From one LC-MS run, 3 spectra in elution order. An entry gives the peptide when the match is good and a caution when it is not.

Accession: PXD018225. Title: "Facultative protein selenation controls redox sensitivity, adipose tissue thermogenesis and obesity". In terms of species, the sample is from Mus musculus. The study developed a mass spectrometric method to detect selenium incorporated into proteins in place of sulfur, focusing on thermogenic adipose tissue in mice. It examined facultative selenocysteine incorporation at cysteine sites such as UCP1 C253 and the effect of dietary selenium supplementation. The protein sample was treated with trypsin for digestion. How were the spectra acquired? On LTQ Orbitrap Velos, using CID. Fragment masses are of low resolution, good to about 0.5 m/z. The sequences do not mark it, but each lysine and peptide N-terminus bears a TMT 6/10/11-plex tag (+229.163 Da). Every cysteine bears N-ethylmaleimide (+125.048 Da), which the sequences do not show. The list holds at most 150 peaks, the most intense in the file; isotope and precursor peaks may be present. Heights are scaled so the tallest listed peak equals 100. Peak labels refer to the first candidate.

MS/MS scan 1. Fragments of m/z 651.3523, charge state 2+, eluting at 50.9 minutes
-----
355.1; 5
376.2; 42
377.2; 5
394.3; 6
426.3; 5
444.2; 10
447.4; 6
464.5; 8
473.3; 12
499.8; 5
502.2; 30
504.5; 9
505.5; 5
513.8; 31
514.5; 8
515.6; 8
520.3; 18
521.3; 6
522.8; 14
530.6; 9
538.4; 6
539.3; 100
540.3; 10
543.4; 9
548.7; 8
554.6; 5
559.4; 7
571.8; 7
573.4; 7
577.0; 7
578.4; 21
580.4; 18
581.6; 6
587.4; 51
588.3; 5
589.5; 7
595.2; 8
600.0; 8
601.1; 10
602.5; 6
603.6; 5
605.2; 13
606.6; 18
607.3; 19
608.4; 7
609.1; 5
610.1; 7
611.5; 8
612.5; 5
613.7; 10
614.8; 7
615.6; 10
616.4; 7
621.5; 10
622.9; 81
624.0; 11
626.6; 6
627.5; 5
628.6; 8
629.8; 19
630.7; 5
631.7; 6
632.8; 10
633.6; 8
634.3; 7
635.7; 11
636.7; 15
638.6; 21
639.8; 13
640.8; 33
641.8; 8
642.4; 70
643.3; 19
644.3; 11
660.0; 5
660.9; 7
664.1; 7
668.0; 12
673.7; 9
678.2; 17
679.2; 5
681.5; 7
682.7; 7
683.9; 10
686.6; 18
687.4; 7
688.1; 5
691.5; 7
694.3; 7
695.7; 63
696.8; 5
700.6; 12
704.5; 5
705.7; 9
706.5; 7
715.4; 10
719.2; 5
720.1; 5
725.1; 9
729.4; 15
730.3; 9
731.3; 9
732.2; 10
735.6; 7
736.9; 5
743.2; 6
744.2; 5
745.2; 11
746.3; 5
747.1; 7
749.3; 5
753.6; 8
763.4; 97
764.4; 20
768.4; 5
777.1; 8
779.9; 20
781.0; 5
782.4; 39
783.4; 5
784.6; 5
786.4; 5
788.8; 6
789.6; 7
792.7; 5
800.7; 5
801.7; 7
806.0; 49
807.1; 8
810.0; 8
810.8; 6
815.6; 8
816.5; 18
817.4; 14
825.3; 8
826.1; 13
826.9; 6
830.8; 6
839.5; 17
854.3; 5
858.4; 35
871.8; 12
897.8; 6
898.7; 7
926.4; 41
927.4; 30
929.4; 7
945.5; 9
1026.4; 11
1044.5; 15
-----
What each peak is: none made
Proposed peptide: no confident match

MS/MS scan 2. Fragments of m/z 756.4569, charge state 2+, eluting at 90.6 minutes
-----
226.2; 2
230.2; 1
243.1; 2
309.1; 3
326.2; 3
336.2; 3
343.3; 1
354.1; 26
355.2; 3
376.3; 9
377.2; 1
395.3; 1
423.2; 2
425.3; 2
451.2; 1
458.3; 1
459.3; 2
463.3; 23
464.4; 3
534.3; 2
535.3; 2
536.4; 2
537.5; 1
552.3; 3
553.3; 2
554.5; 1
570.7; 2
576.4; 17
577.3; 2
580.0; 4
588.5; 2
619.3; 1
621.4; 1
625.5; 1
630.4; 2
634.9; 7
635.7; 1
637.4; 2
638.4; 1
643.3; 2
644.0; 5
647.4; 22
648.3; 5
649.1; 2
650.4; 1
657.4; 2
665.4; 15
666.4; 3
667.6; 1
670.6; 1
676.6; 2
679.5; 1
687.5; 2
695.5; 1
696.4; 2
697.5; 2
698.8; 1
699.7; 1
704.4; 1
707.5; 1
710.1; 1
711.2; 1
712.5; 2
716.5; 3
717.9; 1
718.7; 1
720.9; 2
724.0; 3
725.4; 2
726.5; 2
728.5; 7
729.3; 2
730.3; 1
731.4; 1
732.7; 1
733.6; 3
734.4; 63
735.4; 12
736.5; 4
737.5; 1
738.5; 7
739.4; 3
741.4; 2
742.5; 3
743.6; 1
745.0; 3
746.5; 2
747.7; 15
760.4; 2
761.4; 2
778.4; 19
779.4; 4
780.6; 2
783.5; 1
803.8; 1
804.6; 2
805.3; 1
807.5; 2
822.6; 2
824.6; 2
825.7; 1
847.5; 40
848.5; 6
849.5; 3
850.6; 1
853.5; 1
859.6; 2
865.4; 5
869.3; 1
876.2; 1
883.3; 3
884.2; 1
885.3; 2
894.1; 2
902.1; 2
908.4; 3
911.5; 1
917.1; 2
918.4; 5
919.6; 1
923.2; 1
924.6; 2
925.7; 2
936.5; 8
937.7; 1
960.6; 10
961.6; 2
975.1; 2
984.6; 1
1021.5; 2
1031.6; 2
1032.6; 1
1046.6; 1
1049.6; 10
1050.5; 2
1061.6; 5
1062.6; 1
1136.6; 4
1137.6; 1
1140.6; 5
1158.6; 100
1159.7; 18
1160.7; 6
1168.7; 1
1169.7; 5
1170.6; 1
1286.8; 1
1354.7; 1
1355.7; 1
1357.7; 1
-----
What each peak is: none made
Proposed peptide: no peptide assigned

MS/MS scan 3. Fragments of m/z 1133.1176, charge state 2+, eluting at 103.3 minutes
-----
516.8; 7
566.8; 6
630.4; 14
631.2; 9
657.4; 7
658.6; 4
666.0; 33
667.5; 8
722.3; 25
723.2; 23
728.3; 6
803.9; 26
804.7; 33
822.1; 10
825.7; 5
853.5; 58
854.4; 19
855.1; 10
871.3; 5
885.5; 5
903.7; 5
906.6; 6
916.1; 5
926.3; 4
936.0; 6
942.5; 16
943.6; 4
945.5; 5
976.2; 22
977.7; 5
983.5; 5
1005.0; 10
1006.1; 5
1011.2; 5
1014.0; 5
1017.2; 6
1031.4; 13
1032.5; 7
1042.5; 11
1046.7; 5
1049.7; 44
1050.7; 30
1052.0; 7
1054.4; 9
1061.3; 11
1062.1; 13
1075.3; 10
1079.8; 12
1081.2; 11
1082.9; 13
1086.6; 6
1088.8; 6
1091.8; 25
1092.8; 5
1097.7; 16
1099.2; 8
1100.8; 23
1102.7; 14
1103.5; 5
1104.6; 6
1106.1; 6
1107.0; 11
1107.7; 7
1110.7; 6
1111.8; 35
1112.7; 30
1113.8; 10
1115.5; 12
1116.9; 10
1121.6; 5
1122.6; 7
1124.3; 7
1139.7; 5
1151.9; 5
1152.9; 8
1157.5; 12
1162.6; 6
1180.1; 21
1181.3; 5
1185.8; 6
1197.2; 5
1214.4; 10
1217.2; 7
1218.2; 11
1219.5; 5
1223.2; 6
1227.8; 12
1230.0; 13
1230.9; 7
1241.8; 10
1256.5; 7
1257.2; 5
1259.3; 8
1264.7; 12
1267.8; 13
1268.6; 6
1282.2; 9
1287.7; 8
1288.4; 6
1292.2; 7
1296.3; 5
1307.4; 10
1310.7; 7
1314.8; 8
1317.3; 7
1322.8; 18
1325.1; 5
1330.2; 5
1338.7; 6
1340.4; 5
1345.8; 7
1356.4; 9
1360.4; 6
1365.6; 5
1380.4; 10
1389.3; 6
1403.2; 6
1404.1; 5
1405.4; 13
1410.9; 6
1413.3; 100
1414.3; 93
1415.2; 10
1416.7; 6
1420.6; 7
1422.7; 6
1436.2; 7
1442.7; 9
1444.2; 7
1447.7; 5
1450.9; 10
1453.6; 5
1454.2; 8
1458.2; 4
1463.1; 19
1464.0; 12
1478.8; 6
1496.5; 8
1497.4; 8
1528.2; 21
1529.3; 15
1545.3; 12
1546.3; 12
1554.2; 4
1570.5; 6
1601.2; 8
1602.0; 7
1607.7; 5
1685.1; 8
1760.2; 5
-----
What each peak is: none made
Proposed peptide: no reliable match